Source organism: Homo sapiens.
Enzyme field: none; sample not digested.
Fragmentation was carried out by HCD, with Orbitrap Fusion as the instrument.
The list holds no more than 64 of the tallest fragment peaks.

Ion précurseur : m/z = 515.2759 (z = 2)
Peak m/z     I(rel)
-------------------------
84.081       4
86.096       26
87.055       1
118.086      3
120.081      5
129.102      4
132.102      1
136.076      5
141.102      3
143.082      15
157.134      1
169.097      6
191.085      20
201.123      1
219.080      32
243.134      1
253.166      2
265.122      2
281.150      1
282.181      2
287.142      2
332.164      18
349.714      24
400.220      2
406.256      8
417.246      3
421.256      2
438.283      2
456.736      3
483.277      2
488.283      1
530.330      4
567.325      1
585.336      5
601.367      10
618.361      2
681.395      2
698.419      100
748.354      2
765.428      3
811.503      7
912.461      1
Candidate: KLGTAFFM[+15.9949]V
Conf.: fairly high, 90%
Formula: C49H76N10O12S
Calculated monoisotopic mass: 1028.5365 Da
Precursor mass error: +0.7 ppm
Intensity explained: 16%
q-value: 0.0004
Protein: Proton-coupled zinc antiporter SLC30A5 (SLC30A5, Q8TAD4)
Protein positions: 67-75
Organism: Homo sapiens
Neutral mass: 1028.537 Da
Residues the ladder does not order: K1-F6
Peaks accounted for: 84.081 is imm. K-NH3 | 86.096 is imm. L/I | 118.086 is y1 | 120.081 is imm. F | 201.123 is y2-CH4SO | 265.122 is y2 | 282.181 is b3-NH3 | 456.736 is b8 2+ | 483.277 is precursor-CH4SO 2+ | 618.361 is b6 | 765.428 is b7 | 912.461 is b8
Likely also present: SMIPALREL (2+, m/z 515.29): 132.102 is y1 | 219.080 is b2 | 332.164 is b3 | 417.246 is y3 | 530.330 is y4 | 601.367 is y5 | 698.419 is y6 | 811.503 is y7